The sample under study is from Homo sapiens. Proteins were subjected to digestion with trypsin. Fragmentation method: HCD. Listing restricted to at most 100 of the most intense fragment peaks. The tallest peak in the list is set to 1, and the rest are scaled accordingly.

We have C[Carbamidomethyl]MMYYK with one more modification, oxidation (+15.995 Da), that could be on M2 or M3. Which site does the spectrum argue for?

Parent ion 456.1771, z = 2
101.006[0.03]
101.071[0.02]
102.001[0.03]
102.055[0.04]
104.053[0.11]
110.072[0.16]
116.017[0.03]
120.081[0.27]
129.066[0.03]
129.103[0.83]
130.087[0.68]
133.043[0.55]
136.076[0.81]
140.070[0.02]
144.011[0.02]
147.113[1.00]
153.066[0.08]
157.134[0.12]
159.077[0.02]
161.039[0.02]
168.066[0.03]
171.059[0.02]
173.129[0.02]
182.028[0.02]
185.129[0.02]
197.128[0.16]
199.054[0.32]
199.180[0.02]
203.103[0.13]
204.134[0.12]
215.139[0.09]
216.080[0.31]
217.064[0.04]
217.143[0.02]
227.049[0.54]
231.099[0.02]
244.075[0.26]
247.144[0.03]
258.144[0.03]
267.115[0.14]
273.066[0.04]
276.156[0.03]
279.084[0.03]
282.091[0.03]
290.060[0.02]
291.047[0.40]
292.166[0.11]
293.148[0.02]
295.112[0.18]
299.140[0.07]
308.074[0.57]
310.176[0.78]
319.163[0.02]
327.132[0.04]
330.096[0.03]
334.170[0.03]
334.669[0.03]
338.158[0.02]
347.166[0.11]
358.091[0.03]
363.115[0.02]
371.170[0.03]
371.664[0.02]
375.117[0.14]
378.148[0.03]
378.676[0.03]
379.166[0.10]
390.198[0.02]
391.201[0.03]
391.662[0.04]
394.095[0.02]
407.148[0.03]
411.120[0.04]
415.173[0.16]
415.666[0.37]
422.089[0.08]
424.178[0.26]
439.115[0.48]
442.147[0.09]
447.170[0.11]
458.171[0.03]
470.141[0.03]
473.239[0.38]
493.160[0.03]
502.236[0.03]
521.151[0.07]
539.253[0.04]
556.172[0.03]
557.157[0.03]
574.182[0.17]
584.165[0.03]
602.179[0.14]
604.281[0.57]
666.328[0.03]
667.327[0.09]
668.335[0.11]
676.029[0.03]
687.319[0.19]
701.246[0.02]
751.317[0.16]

Take b2 at 308.074 and y4 at 604.281: this evidence fits M2 and not M3. The modification sits at M2, so the peptide is C[Carbamidomethyl]M[Oxidation]MYYK.

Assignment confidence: 99%
Assigned peaks:
- 147.113: y1 +K
- 310.176: y2 +Y
- 473.239: y3 +Y
- 604.281: y4 +M
- 751.317: y5 +M[Oxidation]
- 308.074: b2 +C[Carbamidomethyl]M[Oxidation]
- 439.115: b3 +M
- 602.179: b4 +Y
- 129.103: y1-H2O
- 130.087: y1-NH3
- 292.166: y2-H2O
- 293.148: y2-NH3
- 687.319: y5-CH4SO
- 244.075: b2-CH4SO
- 290.060: b2-H2O
- 375.117: b3-CH4SO
- 584.165: b4-H2O
- 701.246: b5-CH4SO
- 133.043: a1
- 411.120: a3
- 574.182: a4
- 424.178: p-CH4SO++
- 447.170: p-H2O++
- 267.115: internal MY-CO
- 279.084: internal M[Oxidation]M
- 295.112: internal MY
- 299.140: internal YY-CO
- 327.132: internal YY
- 442.147: internal M[Oxidation]MY
- 104.053: immonium M
- 136.076: immonium Y